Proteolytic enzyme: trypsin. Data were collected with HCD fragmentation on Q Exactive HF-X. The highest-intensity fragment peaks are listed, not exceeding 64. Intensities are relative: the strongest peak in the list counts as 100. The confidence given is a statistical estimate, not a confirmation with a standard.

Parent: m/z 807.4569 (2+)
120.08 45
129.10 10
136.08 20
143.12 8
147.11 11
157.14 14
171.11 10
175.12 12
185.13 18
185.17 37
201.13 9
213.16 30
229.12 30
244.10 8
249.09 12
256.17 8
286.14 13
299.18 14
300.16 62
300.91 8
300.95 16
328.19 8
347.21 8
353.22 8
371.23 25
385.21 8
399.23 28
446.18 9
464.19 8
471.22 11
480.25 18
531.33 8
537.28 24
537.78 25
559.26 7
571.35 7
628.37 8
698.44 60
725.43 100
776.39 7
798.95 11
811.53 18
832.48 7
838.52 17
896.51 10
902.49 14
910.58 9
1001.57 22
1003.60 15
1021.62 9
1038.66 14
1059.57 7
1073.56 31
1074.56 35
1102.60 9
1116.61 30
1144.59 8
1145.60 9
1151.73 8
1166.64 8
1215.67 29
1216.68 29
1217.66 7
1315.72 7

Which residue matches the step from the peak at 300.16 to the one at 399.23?
The gap comes to 99.07. The residue that fits is valine (V), residue mass 99.07.

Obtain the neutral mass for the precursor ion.
Taking the proton mass 1.00728 off the m/z and then multiplying by 2 gives 1612.899 Da.

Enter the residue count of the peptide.
Peptide length = 15 residues.

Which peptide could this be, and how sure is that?
1) LDAVVDYLPGPLDVK (near certain)

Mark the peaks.
147.11 y_1, 571.35 y_5, 628.37 y_6, 725.43 y_7, 838.52 y_8, 1001.57 y_9, 1116.61 y_10, 1215.67 y_11, 229.12 b_2, 300.16 b_3, 399.23 b_4, 776.39 b_7, 129.10 y_1-H2O, 201.13 a_2, 371.23 a_4, 798.95 p-NH3²⁺, 286.14 DAV internal, 328.19 LDV internal, 385.21 DAVV internal, 480.25 PGPLD internal, 136.08 immonium Y, 1216.68 y_11 isotope

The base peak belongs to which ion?
m/z: 725.43 | Ion: y_7 | Description: the last 7 residues (PGPLDVK), charge 1+

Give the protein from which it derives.
Elongation factor G (fusA, A0AB35FZQ1, Leuconostoc gelidum), residues 281 to 295 (not unique: other genes encoding it, 1).